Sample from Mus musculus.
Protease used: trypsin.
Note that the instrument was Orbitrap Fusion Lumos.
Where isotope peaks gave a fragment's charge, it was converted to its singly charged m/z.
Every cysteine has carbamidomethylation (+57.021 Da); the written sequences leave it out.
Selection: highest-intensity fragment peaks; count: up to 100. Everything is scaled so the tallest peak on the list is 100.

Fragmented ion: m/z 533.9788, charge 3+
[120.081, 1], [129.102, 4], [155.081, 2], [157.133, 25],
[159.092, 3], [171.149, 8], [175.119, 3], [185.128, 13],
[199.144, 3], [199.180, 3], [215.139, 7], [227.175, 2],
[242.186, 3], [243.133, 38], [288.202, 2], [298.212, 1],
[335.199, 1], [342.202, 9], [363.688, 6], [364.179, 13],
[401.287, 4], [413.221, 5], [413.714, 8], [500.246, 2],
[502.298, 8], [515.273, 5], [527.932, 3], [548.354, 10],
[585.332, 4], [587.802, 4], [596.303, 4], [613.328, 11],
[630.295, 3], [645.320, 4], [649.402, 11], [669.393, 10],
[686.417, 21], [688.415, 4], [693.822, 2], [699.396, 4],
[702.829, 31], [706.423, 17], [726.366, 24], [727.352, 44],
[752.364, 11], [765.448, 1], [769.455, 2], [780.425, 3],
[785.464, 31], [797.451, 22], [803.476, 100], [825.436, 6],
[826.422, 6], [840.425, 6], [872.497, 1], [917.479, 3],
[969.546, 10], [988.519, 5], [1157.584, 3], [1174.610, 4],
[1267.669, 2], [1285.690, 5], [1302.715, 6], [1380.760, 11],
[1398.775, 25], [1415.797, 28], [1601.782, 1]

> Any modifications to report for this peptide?
None to report.

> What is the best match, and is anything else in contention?
1. ALLKDQQPGTFLLR (near certain, 99%)

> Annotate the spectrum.
120.081 is immonium F; 155.081 is PG internal; 157.133 is a2; 175.119 is y1; 185.128 is b2; 199.180 is LL-CO internal; 227.175 is LL internal; 242.186 is LK internal; 288.202 is y2; 298.212 is b3; 335.199 is b6 2+; 401.287 is y3; 500.246 is KDQQ internal; 548.354 is y4; 649.402 is y5; 669.393 is b6; 688.415 is y6-H2O; 699.396 is y12-H2O 2+; 706.423 is y6; 769.455 is a7; 780.425 is b7-NH3; 785.464 is y7-H2O; 797.451 is b7; 803.476 is y7; 1157.584 is y10-NH3; 1174.610 is y10; 1285.690 is y11-NH3; 1302.715 is y11; 1398.775 is y12-NH3; 1415.797 is y12

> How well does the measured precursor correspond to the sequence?
Compared with the calculated m/z (533.9788), the error amounts to +0.1 ppm.